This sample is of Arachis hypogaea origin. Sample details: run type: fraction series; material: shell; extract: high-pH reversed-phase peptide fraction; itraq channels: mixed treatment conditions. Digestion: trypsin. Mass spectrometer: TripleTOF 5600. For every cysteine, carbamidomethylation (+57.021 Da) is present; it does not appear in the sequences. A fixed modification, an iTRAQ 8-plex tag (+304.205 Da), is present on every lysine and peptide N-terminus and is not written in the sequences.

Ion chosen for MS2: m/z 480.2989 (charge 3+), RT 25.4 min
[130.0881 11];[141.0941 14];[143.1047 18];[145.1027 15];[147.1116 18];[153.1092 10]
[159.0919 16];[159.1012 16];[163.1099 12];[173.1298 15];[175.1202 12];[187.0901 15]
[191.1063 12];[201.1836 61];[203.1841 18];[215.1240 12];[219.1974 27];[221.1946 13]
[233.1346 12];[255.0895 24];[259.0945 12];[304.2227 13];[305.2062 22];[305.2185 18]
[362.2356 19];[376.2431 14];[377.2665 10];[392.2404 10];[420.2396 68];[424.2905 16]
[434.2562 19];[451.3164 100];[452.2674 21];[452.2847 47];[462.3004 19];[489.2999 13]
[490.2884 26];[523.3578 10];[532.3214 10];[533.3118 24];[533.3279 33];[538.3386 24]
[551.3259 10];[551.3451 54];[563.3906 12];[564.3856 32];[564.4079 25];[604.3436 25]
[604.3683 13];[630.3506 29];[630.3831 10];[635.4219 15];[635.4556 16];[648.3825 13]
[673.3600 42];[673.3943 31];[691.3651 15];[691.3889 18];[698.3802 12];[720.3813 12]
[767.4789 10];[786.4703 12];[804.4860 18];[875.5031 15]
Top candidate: DIASIALK, high, 99%
Modified residues: only the fixed ones
Mass error: -18.6 ppm
Share of listed intensity explained: 26%
Bond coverage: 7 of 7
Precursor neutral mass: 1437.875 Da
Stretches of unproven order: none
Matched peaks: 451.3164 (y1+), 564.4079 (y2+), 420.2396 (b1+), 533.3279 (b2+), 604.3683 (b3+), 691.3889 (b4+), 804.4860 (b5+), 875.5031 (b6+), 673.3943 (b4-H2O+), 786.4703 (b5-H2O+), 392.2404 (a1+)